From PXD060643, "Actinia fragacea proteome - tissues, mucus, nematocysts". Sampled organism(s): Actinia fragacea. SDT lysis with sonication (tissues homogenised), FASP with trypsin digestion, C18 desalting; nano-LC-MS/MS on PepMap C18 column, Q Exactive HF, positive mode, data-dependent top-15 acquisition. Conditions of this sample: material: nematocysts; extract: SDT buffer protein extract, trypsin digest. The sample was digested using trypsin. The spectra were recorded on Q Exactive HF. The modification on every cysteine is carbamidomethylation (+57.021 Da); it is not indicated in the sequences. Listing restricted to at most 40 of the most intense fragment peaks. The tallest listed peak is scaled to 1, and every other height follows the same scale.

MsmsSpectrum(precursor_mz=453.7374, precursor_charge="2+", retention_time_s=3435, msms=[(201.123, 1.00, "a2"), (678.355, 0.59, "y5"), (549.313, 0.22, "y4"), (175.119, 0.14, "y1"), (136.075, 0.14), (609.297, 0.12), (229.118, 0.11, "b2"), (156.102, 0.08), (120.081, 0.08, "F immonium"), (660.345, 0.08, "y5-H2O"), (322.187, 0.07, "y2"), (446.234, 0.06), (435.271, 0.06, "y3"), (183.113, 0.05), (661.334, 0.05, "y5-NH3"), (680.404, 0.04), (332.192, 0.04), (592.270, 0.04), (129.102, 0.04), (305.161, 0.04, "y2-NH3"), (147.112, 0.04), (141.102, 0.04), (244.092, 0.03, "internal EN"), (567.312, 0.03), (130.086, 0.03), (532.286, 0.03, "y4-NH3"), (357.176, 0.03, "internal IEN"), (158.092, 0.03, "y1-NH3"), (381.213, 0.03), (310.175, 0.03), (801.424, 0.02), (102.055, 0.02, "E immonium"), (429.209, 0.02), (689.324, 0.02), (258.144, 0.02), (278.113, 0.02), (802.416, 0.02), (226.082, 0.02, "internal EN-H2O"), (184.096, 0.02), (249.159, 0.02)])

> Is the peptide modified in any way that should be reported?
Negative.

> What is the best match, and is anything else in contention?
DIENLFR, probability 99%